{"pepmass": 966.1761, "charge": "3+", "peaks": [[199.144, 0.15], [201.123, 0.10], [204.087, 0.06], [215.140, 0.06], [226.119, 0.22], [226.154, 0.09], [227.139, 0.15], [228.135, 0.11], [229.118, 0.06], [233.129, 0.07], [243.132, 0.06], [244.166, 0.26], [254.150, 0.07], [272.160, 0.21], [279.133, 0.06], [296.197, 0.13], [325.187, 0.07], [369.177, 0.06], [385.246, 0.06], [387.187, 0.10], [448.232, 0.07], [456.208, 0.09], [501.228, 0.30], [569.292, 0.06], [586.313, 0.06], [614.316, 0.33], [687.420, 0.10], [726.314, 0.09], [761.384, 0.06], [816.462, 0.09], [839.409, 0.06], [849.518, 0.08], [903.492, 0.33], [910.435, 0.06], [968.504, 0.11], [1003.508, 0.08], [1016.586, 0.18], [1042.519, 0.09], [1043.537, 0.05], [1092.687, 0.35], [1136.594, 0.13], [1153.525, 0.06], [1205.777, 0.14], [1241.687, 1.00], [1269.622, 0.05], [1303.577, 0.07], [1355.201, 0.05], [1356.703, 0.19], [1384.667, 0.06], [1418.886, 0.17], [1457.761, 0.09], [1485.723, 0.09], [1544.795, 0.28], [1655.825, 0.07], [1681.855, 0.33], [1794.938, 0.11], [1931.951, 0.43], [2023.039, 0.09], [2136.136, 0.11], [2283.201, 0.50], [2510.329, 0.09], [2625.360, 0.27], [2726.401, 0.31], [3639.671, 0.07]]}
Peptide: (+57.02)-LTDNIFLEVLHSTDPQLSEAQSILR (favoured, 75%)
Precursor neutral mass: 2895.506 Da
Fragment annotation:
687.420  y6
816.462  y7
903.492  y8
1241.687  y11
1356.703  y12
1457.761  y13
1544.795  y14
1681.855  y15
1794.938  y16
2023.039  y18
2136.136  y19
2283.201  y20
2510.329  y22
2625.360  y23
2726.401  y24
272.160  b2
387.187  b3
501.228  b4
614.316  b5
761.384  b6
1003.508  b8
1655.825  b14
1355.201  y24-NH3++
254.150  b2-H2O
369.177  b3-H2O
244.166  a2
201.123  LS internal
226.119  PQ internal
228.135  NI internal
229.118  EV internal

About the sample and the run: Derived from Mus musculus. Experimental condition: strain: NOD; material: pancreatic islets. Proteins were subjected to digestion with trypsin. For these measurements the instrument was timsTOF. Note that fragments of known charge are reported as if singly charged.